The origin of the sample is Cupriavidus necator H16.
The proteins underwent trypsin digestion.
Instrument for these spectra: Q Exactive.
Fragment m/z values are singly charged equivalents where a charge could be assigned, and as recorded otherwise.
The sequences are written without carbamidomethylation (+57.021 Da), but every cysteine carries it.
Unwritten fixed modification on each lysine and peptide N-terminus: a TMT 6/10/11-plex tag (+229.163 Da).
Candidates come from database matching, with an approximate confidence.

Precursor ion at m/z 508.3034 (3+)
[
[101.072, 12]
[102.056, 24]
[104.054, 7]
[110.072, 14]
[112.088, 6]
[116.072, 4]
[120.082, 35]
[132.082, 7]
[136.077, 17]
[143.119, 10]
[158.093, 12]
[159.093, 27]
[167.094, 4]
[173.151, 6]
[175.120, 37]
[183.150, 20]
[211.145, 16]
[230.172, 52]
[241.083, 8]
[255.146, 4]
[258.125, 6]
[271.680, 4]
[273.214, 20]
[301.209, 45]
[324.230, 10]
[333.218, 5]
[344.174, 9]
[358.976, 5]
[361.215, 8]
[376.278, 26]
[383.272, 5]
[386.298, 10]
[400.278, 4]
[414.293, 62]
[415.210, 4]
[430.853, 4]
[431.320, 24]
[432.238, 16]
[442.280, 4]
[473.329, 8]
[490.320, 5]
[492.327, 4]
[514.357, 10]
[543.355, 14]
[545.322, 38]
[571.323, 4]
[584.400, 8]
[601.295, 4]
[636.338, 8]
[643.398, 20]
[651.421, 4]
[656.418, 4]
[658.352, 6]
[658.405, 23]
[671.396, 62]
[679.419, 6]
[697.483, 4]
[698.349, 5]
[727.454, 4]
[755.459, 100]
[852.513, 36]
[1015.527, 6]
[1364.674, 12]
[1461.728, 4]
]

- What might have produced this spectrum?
  ALQEPPLLAWR
How sure: 99%

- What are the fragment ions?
  175.12 (y1) | 432.24 (y3) | 545.32 (y4) | 658.41 (y5) | 755.46 (y6) | 852.51 (y7) | 301.21 (b1) | 414.29 (b2) | 671.40 (b4) | 158.09 (y1-NH3) | 344.17 (y2-NH3) | 415.21 (y3-NH3) | 273.21 (a1) | 386.30 (a2) | 514.36 (a3) | 643.40 (a4) | 183.15 (internal-PL-CO) | 211.15 (internal-PL) | 258.13 (internal-AW) | 324.23 (internal-PLL) | 101.07 (immonium Q) | 102.06 (immonium E) | 112.09 (immonium R-NH3) | 159.09 (immonium W) | 230.17 (tag ion)

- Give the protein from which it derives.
  Probable fructose-bisphosphate aldolase class 1 (fbaB, Q0K4J5), residues 293 to 303.

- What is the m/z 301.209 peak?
  m/z 301.209 is b1: the first residue (A), charge 1+.

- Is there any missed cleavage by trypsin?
  Zero.

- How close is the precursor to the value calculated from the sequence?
  Since the calculated m/z is 508.3030, the error works out to +0.9 ppm.